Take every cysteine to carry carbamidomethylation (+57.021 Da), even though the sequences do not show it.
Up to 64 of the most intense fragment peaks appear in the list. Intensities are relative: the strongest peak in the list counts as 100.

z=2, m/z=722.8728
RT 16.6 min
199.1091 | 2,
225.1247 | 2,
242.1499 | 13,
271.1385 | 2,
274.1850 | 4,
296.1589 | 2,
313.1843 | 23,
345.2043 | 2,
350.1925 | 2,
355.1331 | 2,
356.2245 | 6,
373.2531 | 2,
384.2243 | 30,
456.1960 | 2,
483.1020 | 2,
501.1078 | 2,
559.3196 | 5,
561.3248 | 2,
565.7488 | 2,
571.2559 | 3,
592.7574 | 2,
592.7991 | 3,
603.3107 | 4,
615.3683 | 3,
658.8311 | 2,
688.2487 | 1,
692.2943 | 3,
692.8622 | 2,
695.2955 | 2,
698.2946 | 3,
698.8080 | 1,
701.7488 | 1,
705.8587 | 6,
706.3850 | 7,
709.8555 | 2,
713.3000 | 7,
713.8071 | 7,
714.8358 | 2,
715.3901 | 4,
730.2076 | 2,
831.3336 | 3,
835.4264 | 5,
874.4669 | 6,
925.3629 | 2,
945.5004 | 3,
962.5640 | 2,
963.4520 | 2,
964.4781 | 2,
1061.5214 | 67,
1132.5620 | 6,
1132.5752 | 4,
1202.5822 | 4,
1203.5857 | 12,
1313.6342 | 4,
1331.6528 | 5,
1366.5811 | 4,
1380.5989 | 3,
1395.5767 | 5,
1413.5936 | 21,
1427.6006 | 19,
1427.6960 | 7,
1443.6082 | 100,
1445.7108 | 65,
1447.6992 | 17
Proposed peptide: IQAAPEEFGEVVR, 99%
Chemical formula: C64H101N17O21; Theoretical neutral mass: 1443.7358 Da; Explained intensity: 37%; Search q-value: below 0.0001; Protein match: Shikimate dehydrogenase (NADP(+)) (aroE, B2UNR8); Residues: 59-71; Species: Akkermansia muciniphila; Observed mass: 1443.731 Da
Peak identities: 225.1247 is b2-NH3+, 242.1499 is b2+, 271.1385 is int. QAA, 274.1850 is y2+, 296.1589 is b3-NH3+, 313.1843 is b3+, 356.2245 is y3-NH3+, 373.2531 is y3+, 384.2243 is b4+, 559.3196 is y5+, 706.3850 is y6+, 835.4264 is y7+, 964.4781 is y8+, 1061.5214 is y9+, 1132.5620 is y10+, 1203.5857 is y11+, 1313.6342 is y12-H2O+, 1331.6528 is y12+

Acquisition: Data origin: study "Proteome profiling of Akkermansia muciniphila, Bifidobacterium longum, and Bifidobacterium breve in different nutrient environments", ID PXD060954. Organism(s): Akkermansia muciniphila ATCC BAA-835. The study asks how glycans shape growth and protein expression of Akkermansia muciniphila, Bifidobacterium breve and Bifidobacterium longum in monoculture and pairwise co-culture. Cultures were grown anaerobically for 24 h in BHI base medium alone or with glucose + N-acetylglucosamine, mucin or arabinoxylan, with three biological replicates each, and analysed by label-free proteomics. Cell pellets lysed in 8 M urea, reduced, FASP alkylation and trypsin digestion, C18 ZipTip desalting; nanoElute C18 (25 cm Aurora) separation on a timsTOF Pro in positive DDA-PASEF mode; spectral counting (NSAF) quantification. Experimental condition: strain: ATCC BAA-835; treatment: monoculture; medium: BHI base medium; material: cell pellet; time: 24 h. The proteins were cleaved with trypsin. The spectra were recorded on timsTOF Pro.